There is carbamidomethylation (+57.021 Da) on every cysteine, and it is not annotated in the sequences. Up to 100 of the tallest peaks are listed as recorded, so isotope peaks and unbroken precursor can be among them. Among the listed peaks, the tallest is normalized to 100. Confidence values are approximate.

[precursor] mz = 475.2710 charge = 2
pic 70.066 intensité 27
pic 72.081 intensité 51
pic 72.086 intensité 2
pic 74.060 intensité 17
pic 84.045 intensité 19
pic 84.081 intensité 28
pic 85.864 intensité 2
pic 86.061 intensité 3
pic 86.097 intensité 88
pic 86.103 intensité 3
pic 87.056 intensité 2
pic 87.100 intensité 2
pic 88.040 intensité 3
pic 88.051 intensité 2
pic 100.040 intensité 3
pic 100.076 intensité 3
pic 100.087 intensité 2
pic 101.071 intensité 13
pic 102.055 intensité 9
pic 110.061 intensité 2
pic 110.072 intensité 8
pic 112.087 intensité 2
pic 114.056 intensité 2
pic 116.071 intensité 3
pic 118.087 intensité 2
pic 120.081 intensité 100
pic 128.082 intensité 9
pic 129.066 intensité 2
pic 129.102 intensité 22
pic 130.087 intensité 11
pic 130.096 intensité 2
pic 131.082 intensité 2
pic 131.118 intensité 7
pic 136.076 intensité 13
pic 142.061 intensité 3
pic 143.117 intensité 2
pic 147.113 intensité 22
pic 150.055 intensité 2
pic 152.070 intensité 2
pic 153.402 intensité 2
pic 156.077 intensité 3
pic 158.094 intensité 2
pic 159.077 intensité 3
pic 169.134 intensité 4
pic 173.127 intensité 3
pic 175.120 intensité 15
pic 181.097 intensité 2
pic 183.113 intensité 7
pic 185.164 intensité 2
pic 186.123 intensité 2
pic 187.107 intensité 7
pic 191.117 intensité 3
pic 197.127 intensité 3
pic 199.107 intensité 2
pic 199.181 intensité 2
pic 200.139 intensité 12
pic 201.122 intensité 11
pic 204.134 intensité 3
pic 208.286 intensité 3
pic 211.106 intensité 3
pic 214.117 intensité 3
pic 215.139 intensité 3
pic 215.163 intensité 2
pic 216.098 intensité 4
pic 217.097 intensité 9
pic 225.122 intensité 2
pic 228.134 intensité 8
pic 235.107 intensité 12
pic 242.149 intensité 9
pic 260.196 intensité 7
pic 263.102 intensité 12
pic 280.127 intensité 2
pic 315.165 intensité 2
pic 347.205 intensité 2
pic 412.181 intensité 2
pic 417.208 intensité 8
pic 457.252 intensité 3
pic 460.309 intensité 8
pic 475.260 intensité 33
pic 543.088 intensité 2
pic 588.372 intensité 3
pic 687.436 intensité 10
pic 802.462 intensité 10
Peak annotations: 147.113 (y1 +K) | 260.196 (y2 +L) | 460.309 (y4 +SL) | 588.372 (y5 +Q) | 687.436 (y6 +V) | 802.462 (y7 +D) | 263.102 (b2 +FD) | 129.102 (y1-18) | 130.087 (y1-17) | 235.107 (a2) | 173.127 (int. SL-28) | 183.113 (int. SL-18) | 200.139 (int. VQ-28) | 201.122 (int. SL) | 216.098 (int. QS) | 228.134 (int. VQ) | 315.165 (int. VQS) | 72.081 (immonium V) | 84.045 (immonium Q-17) | 84.081 (immonium K-17) | 86.097 (immonium L/I) | 88.040 (immonium D) | 101.071 (immonium Q) | 120.081 (immonium F) | 87.100 (immonium L/I+i)
Best hit: FDVQSLLK - high
Modified residues: none | Elemental formula: C44H72N10O13 | Calculated mass: 948.5280 Da | Neutral mass: 948.527 Da | Residues whose order the peaks leave open: S5-L6

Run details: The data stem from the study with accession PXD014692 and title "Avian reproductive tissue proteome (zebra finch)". Organism(s): Taeniopygia guttata. The sample: run type: fraction series; extract: RIPA buffer protein extract, SDS-PAGE in-gel tryptic digest. Cleavage enzyme: trypsin. MS/MS on Q Exactive, fragmentation by HCD.